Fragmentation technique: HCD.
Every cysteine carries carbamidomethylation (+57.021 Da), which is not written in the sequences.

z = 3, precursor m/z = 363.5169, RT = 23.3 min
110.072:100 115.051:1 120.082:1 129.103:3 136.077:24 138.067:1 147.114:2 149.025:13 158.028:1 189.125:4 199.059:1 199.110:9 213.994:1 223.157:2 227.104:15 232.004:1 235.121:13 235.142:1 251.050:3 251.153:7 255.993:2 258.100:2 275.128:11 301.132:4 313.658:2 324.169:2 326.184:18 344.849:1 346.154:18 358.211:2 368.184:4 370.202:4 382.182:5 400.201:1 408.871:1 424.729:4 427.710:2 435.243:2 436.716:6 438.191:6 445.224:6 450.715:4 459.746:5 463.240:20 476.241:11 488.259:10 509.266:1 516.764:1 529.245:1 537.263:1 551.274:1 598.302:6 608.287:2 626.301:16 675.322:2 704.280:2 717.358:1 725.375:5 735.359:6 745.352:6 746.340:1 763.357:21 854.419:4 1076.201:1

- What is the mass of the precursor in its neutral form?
  1087.529 Da [(m/z − 1.00728) × 3].

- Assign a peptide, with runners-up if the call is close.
  - HPEVYHHLG (confidence 99%)

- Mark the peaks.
  - 110.072: immonium H
- 136.077: immonium Y
- 189.125: y_2
- 199.110: int(PE-CO)
- 223.157: int(HL-CO)
- 227.104: int(PE)
- 235.121: b_2
- 251.153: int(HL)
- 275.128: int(HH)
- 301.132: int(YH)
- 313.658: y_5 2+
- 326.184: y_3
- 346.154: b_3-H2O
- 382.182: b_6 2+
- 400.201: int(VYH)
- 427.710: y_7 2+
- 438.191: int(YHH)
- 445.224: b_4-H2O
- 450.715: b_7 2+
- 463.240: y_4
- 476.241: y_8 2+
- 529.245: int(EVYH)
- 537.263: int(VYHH)
- 551.274: int(YHHL)
- 598.302: a_5
- 608.287: b_5-H2O
- 626.301: b_5
- 725.375: y_6
- 735.359: a_6
- 745.352: b_6-H2O
- 763.357: b_6
- 854.419: y_7

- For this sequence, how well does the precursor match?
  m/z calculated: 363.5139. Resulting error: +8.2 ppm.

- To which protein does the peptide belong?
  Nuclear valosin-containing protein-like (NVL, O15381), residues 286 to 294.